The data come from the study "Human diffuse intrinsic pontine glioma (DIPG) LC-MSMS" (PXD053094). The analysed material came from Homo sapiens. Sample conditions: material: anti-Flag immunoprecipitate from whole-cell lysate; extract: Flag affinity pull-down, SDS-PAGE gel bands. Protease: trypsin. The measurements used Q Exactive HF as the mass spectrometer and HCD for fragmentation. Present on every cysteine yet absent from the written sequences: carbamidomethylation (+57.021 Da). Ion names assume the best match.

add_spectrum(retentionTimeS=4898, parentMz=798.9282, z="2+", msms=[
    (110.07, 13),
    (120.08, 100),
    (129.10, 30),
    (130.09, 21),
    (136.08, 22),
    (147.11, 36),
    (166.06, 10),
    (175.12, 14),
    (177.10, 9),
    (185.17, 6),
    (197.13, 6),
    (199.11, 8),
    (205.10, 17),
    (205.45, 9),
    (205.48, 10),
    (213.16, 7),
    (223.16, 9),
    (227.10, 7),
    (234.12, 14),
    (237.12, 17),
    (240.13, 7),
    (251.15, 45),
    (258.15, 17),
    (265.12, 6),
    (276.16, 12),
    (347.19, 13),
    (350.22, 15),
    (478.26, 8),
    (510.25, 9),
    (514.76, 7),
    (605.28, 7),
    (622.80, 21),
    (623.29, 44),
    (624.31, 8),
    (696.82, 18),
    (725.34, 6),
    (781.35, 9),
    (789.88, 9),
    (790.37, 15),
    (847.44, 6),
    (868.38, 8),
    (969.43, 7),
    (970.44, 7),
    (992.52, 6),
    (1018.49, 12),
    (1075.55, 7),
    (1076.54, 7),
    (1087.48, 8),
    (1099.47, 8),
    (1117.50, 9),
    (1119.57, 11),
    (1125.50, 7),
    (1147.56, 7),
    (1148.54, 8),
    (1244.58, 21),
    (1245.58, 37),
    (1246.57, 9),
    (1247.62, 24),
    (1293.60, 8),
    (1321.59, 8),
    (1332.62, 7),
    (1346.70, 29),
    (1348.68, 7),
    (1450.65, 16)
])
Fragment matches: 147.11 (y1), 478.26 (y4), 1075.55 (y9), 1247.62 (y11), 624.31 (y11++), 1346.70 (y12), 251.15 (b2), 350.22 (b3), 1119.57 (b10), 129.10 (y1-H2O), 130.09 (y1-NH3), 223.16 (a2), 110.07 (immonium H), 136.08 (immonium Y)
Candidate: LHVTALDYLAPYAK with a sodium ion in place of a proton (+21.982 Da); the site is not settled, 0.40 or anything else, 0.60
Neutral mass: 1595.842 Da